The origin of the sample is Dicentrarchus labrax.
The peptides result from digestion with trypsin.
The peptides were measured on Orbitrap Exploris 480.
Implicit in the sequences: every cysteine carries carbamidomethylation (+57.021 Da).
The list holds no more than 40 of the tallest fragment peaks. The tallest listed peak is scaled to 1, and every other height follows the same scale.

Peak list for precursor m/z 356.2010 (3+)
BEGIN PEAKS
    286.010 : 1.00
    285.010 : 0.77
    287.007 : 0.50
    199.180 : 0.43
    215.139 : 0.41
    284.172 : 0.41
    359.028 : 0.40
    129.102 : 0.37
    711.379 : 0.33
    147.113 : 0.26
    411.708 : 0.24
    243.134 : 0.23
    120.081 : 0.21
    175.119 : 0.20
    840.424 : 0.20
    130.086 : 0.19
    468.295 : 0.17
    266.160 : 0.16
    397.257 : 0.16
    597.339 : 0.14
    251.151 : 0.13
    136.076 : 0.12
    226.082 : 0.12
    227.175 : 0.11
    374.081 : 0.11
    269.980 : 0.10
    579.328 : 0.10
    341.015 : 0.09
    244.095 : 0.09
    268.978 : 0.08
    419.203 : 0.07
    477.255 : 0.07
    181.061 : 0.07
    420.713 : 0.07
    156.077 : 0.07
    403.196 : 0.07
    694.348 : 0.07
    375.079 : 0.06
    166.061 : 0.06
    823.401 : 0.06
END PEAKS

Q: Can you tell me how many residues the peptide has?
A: The peptide has 9 residues.

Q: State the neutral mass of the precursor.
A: 1065.581 Da. Working: subtract the proton mass 1.00728 from the m/z, then multiply by 3.

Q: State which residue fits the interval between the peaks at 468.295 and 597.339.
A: The difference is 129.044, which corresponds to glutamate (E), residue mass 129.043.

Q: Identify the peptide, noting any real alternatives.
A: LLENEAIHK (prob. 99%)

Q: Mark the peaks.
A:
199.180 → a2
284.172 → y2
129.102 → y1-H2O
711.379 → y6
147.113 → y1
411.708 → y7-H2O++
840.424 → y7
130.086 → y1-NH3
468.295 → y4
266.160 → y2-H2O
397.257 → y3
597.339 → y5
227.175 → b2
579.328 → y5-H2O
477.255 → y8++
420.713 → y7++
694.348 → y6-NH3
823.401 → y7-NH3